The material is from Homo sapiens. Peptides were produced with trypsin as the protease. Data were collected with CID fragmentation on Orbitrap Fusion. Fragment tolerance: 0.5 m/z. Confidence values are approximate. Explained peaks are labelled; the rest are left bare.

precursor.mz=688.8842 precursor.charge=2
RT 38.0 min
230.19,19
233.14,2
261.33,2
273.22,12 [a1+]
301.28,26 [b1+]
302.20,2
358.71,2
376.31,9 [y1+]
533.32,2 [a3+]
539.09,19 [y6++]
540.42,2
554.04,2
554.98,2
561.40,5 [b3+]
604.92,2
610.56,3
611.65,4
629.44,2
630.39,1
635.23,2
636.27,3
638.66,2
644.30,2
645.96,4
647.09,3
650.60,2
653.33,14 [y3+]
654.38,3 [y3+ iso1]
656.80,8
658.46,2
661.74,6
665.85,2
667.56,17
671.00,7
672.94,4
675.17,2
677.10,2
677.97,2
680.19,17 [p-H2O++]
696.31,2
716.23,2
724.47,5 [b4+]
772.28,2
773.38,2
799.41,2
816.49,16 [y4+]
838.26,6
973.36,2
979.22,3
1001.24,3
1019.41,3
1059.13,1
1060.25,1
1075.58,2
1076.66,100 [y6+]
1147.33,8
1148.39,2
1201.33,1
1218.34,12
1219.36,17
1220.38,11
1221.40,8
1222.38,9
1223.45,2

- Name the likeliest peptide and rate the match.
  (tmt)-APYYNYK(tmt) (confidence 99%)

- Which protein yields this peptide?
  Di-N-acetylchitobiase (CTBS, Q01459), residues 313 to 319.

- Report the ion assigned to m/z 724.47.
  Assignment for m/z 724.47: b4+, i.e. the first 4 residues (APYY), charge 1+.

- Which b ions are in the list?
  b1, b3 and b4.